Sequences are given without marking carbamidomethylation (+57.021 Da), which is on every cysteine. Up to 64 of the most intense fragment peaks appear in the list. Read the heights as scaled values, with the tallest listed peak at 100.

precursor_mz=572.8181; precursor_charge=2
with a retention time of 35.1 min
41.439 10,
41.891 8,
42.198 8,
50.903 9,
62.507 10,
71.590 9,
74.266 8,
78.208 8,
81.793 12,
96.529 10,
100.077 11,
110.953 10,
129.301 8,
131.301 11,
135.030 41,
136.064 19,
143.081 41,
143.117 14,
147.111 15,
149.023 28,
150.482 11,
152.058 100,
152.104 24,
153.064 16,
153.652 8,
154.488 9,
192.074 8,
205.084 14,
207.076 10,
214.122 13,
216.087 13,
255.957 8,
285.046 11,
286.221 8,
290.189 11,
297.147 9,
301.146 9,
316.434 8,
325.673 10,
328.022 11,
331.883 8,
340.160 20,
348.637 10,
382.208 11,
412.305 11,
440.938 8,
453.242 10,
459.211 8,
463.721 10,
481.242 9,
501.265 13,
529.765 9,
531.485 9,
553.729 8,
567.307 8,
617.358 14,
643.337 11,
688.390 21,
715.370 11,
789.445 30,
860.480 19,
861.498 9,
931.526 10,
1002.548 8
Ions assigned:
147.111 y1
617.358 y7
688.390 y8
789.445 y9
860.480 y10
931.526 y11
1002.548 y12
143.081 b2
214.122 b3
Sequence: AAAAATASAAVAAK
How sure: 0.99
Modifications: none | Elemental formula: C48H85N15O17 | Error: -2.7 ppm | Share of listed intensity explained: 19% | Protein match: Uncharacterized protein (CHLRE_19g750147v5, A0A2K3CNC6) | Observed mass: 1143.622 Da | Order not shown by the fragments: S8-A13

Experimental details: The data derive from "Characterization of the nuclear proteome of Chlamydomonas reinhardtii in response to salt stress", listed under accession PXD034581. Derived from Chlamydomonas reinhardtii. Peptides were produced with trypsin as the protease. Measurements were performed with maXis as the instrument.